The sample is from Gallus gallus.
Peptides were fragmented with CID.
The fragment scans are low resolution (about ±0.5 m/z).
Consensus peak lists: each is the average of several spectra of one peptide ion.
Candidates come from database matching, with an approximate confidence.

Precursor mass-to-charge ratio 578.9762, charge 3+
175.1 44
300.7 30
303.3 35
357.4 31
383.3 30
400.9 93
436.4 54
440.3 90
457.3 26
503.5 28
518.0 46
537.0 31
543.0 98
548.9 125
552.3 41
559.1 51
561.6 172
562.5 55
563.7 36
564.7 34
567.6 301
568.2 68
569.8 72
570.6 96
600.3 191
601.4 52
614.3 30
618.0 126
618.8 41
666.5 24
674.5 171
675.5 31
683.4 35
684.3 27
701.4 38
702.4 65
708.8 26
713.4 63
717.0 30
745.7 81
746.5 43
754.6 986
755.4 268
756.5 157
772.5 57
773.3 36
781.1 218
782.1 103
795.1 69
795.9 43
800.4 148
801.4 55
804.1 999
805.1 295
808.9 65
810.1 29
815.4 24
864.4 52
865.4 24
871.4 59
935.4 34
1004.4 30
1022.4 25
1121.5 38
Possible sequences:
#1 KVC[Carbamidomethyl]LLSYASLC[Carbamidomethyl]HKR - 99%
Cleavages seen: 13 of 13 | Protein: Vitellogenin-1 (VTG1, P87498) | Protein positions: 434-447
Labelled peaks: 175.1 = y1 | 303.3 = y2 | 400.9 = y6 2+ | 436.4 = y7 2+ | 440.3 = y3 | 518.0 = y8 2+ | 561.6 = y9 2+ | 600.3 = y4 | 601.4 = y4 13C | 614.3 = b5 | 618.0 = y10 2+ | 674.5 = y11 2+ | 683.4 = b6-H2O | 701.4 = b6 | 713.4 = y5 | 717.0 = b12 2+ | 745.7 = y12-H2O 2+ or y12-NH3 2+ | 754.6 = y12 2+ | 781.1 = b13 2+ | 800.4 = y6 | 801.4 = y6 13C | 804.1 = y13 2+ | 864.4 = b7 | 865.4 = b7 13C | 871.4 = y7 | 935.4 = b8 | 1022.4 = b9 | 1121.5 = y9